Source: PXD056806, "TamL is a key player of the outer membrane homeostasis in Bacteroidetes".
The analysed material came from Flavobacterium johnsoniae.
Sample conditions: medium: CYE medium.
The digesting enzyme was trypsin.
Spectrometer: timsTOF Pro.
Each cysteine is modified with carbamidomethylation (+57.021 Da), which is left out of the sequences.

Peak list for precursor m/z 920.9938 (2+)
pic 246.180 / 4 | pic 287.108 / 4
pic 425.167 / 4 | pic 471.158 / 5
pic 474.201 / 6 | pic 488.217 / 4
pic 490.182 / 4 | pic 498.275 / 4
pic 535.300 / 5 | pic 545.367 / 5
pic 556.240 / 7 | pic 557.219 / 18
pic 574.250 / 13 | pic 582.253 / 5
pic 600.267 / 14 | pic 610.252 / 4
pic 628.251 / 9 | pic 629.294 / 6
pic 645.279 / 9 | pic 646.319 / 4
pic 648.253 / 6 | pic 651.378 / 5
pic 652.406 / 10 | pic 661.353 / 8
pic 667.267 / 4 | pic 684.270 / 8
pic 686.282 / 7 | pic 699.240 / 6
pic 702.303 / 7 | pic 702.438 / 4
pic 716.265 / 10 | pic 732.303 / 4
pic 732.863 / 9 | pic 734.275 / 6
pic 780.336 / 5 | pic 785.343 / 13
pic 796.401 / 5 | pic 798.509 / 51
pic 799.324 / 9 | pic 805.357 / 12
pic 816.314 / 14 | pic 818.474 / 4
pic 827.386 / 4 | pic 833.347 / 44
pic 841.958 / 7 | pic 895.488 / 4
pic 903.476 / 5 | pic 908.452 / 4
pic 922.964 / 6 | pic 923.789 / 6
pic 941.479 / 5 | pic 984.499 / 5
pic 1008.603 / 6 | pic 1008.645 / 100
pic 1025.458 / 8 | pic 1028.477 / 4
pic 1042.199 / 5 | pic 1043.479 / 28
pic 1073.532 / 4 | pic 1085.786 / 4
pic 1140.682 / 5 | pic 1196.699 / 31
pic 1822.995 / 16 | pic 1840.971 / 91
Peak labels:
m/z 1008.645: y10+
m/z 1840.971: prec+
m/z 798.509: y8+
m/z 833.347: b9+
m/z 1196.699: y12+
m/z 1043.479: b11+
m/z 557.219: b6-NH3+
m/z 816.314: b9-NH3+
m/z 574.250: b6+
m/z 628.251: b7-NH3+
m/z 645.279: b7+
m/z 1025.458: b11-H2O+
m/z 841.958: y17++
m/z 556.240: b6-H2O+
m/z 702.303: b8+
m/z 545.367: y5+
m/z 246.180: y2+
Candidate sequences:
- GTVSDNAGMPLPGVSVLVK	probable, 90%
Calculated monoisotopic mass: 1839.9764 Da | Mass error: -1.8 ppm | Intensity explained: 60% | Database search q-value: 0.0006 | Precursor neutral mass: 1839.973 Da | Peptide ends: one end was not made by the enzyme | Order taken from the database: G1-T2, V3-N6, P10-L11, P12-V14, S15-L17, V18-K19